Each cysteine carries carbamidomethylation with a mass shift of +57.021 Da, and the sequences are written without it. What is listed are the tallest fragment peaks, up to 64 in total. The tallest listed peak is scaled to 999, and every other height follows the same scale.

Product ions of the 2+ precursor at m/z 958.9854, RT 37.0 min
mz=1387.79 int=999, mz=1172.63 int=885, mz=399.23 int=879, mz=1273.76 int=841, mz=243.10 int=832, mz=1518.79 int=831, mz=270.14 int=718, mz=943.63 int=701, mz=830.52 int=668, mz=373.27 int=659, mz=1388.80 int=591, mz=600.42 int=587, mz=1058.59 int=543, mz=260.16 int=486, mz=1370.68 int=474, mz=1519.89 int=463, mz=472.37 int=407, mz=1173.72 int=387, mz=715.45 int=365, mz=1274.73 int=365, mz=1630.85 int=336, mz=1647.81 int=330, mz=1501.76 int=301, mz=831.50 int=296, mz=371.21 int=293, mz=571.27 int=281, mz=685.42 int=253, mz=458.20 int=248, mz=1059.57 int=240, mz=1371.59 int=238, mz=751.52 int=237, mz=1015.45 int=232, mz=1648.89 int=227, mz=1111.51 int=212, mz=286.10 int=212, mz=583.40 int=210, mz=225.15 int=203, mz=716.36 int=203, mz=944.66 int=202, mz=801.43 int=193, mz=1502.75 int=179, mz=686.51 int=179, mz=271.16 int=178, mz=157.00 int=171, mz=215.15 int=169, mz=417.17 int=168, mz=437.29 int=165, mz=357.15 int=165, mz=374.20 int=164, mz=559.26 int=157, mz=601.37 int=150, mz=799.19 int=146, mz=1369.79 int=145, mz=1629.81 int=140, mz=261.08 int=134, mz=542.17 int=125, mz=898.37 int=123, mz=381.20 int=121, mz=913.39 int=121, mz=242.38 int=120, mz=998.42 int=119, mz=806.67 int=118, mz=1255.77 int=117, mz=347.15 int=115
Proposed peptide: GVIEMNTNDLDDQVLLK 99%
Calculated mass: 1915.9561 Da
Precursor mass error: +0.1 ppm
Fragment annotation:
- b2, 157.00
- y2, 260.16
- b3, 270.14
- a4, 371.21
- y3, 373.27
- y3 13C, 374.20
- b4-H2O, 381.20
- b4, 399.23
- y4, 472.37
- y5-NH3, 583.40
- y5, 600.42
- y5 13C, 601.37
- y12-H2O^2, 685.42
- y6, 715.45
- y6 13C, 716.36
- y7, 830.52
- y7 13C, 831.50
- y8, 943.63
- y8 13C, 944.66
- y9, 1058.59
- y9 13C, 1059.57
- y10, 1172.63
- y10 13C, 1173.72
- y11-H2O, 1255.77
- y11, 1273.76
- y11 13C, 1274.73
- y12-H2O, 1369.79
- y12-NH3, 1370.68
- y12-NH3 13C, 1371.59
- y12, 1387.79
- y12 13C, 1388.80
- y13-NH3, 1501.76
- y13-NH3 13C, 1502.75
- y13, 1518.79
- y13 13C, 1519.89
- y14-H2O or a15, 1629.81
- y14, 1647.81
- y14 13C, 1648.89

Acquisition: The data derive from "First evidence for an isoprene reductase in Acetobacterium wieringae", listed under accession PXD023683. Protein cleavage by trypsin. The peptide ions were fragmented by HCD; the mass spectrometer was Orbitrap Fusion Lumos. Low-resolution MS/MS; allow 0.5 m/z on fragment masses.